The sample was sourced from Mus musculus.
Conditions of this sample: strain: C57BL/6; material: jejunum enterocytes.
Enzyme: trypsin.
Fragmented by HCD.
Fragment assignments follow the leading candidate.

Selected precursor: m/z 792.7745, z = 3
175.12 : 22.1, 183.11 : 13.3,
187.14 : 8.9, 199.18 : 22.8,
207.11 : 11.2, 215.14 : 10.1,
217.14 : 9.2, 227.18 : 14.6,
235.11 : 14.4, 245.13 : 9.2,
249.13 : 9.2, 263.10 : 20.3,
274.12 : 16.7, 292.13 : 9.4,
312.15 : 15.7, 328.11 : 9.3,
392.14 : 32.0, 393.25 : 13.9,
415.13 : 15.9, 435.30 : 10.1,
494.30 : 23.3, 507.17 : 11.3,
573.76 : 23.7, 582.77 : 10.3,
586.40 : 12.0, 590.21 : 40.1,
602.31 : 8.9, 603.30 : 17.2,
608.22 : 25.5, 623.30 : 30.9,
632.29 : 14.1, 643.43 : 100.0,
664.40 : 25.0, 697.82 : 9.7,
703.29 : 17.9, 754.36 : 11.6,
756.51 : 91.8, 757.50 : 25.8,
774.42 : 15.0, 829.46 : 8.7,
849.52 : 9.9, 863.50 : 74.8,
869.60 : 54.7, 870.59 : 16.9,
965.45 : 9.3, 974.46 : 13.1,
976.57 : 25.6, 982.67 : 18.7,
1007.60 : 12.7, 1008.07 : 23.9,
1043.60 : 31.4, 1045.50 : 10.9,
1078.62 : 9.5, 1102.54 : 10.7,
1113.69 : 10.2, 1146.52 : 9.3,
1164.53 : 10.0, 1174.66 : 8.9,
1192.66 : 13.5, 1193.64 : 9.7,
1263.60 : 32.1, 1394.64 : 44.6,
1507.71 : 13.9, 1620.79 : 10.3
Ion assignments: 586.40 (y5+), 643.43 (y6+), 756.51 (y7+), 869.60 (y8+), 435.30 (y8++), 982.67 (y9+), 849.52 (y15++), 1007.60 (y18++), 292.13 (b3+), 1164.53 (b11+), 582.77 (b11++), 1263.60 (b12+), 632.29 (b12++), 1394.64 (b13+), 697.82 (b13++), 1507.71 (b14+), 754.36 (b14++), 1620.79 (b15+), 274.12 (b3-H2O+), 1146.52 (b11-H2O+), 573.76 (b11-H2O++), 623.30 (b12-H2O++), 199.18 (internal-II-CO), 207.11 (internal-SF-CO), 217.14 (internal-MI-CO), 227.18 (internal-II), 235.11 (internal-SF), 245.13 (internal-MI)
Match: GSFASNDIRESVMIIIGALVRK
Match confidence: highly likely, 90%
PTMs: none; Molecular formula: C104H178N30O31S; Theoretical neutral mass: 2375.2995 Da; Mass error: +0.9 ppm; Bond coverage: 10 of 21; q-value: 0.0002; Protein: Microsomal triglyceride transfer protein large subunit (Mttp, O08601); Protein positions: 417-438; Observed mass: 2375.302 Da